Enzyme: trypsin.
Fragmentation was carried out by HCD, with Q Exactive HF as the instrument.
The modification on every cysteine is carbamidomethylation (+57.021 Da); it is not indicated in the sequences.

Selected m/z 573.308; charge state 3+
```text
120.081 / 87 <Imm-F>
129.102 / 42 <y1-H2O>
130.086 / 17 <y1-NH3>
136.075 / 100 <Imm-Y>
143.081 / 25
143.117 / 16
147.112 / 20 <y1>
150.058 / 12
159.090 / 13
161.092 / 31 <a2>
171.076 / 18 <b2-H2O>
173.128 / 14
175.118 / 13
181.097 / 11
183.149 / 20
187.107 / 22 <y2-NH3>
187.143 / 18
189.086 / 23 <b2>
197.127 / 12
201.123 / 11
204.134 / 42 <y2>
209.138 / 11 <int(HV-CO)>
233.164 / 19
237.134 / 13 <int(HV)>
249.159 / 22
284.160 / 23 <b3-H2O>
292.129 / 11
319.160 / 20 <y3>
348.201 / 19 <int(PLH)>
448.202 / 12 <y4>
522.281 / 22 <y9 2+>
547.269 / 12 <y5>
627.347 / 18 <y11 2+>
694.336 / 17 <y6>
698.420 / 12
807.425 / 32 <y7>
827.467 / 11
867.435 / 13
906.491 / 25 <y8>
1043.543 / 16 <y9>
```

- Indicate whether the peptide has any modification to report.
  Modifications to report: none.

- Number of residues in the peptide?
  Residues: 15.

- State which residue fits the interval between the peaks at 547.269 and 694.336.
  The observed gap, 147.067, agrees with the residue mass of phenylalanine (F), 147.068.

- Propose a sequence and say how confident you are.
  STLYPLHVLFVEDGK, probability 99%

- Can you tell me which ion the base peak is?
  The peak at m/z 136.075 comes from Imm-Y, that is, the immonium ion of tyrosine.

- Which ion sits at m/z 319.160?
  m/z 319.160, ion y3, the last 3 residues (DGK), charge 1+.

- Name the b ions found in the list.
  b2.